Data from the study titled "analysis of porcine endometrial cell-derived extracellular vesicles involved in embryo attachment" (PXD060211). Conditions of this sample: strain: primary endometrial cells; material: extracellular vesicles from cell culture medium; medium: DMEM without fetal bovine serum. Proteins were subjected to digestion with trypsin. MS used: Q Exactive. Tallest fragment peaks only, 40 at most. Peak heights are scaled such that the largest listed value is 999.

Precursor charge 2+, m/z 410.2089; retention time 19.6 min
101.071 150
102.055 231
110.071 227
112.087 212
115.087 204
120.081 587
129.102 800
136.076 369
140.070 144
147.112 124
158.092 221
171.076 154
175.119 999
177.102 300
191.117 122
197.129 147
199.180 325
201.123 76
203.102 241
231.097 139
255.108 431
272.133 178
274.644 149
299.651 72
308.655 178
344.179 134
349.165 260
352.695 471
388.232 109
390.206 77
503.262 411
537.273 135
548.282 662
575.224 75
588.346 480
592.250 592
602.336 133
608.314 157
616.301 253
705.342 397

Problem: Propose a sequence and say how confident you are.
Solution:
  NPAFAGSR (very high)

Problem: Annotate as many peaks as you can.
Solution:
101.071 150 ?
102.055 231 ?
110.071 227 ?
112.087 212 Imm-R-NH3
115.087 204 ?
120.081 587 Imm-F
129.102 800 ?
136.076 369 ?
140.070 144 ?
147.112 124 ?
158.092 221 y(1)-NH3
171.076 154 ?
175.119 999 y(1)
177.102 300 ?
191.117 122 ?
197.129 147 ?
199.180 325 ?
201.123 76 ?
203.102 241 ?
231.097 139 ?
255.108 431 ?
272.133 178 ?
274.644 149 ?
299.651 72 ?
308.655 178 ?
344.179 134 y(7)-H2O 2+
349.165 260 ?
352.695 471 ?
388.232 109 ?
390.206 77 y(4)
503.262 411 ?
537.273 135 y(5)
548.282 662 ?
575.224 75 ?
588.346 480 ?
592.250 592 ?
602.336 133 ?
608.314 157 y(6)
616.301 253 ?
705.342 397 ?

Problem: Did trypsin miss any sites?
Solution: None present.

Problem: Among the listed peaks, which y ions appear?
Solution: y1, y4, y5 and y6.